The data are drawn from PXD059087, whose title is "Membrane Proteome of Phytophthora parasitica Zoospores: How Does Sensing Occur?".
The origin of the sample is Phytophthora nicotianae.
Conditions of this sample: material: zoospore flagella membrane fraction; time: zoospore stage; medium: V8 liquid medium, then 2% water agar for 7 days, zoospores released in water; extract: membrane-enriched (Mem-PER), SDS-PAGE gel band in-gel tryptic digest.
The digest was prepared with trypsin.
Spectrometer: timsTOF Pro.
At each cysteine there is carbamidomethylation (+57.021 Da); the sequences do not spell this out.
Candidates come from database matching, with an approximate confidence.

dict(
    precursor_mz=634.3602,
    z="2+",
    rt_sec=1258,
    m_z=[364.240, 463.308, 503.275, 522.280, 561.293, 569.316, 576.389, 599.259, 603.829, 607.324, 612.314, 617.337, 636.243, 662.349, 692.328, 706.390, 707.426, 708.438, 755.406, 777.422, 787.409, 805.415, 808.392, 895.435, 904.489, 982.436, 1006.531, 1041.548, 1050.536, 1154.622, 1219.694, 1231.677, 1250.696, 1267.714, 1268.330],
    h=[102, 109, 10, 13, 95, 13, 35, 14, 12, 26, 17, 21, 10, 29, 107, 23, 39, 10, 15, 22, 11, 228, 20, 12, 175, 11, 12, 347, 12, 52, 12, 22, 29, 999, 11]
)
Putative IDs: {"LLHVIMPSTEK": "99%"}
Modifications: none
Calculated mass: 1266.7006 Da
Explained intensity: 86%
Residues whose order the peaks leave open: P7-K11
Marked peaks:
1267.714,precursor
1041.548,y9
805.415,y7
904.489,y8
463.308,b4
692.328,y6
364.240,b3
561.293,y5
1154.622,y10
707.426,b6
576.389,b5
569.316,y10-NH3²⁺
787.409,y7-H2O